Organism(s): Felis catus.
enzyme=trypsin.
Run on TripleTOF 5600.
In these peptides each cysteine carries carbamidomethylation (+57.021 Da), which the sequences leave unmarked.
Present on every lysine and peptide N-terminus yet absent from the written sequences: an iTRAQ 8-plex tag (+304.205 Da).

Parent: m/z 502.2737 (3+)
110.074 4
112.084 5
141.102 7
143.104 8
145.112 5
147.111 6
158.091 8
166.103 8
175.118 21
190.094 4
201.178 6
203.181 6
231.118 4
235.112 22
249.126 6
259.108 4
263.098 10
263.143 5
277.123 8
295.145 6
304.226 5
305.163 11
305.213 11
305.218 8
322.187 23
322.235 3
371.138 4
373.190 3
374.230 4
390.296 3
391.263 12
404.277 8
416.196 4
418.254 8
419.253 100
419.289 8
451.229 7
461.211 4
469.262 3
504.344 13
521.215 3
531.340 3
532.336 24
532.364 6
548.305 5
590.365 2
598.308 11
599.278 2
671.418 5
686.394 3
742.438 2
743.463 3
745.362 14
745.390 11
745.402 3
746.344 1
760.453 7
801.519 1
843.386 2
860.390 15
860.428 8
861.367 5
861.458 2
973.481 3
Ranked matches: {"NIIDFFEFR": 0.99}
Modified residues: only the fixed ones | Chemical formula: C65[13C]7H105N16[15N]O18 | Mass error: -2.4 ppm | Intensity explained: 54% | Bonds covered: 8 of 8 | Protein match: Palmitoyltransferase (ZDHHC17, A0ABI7WV71) | Protein's organism: Felis catus | Precursor neutral mass: 1503.799 Da
Annotated peaks:
* 158.091 = y1-NH3
* 175.118 = y1
* 295.145 = int(FF)
* 305.163 = y2-NH3
* 305.213 = cleaved tag
* 322.187 = y2
* 373.190 = y5^2
* 391.263 = a1
* 419.253 = b1
* 451.229 = y3
* 504.344 = a2
* 532.336 = b2
* 598.308 = y4
* 742.438 = b4-H2O
* 745.362 = y5
* 760.453 = b4
* 860.390 = y6
* 973.481 = y7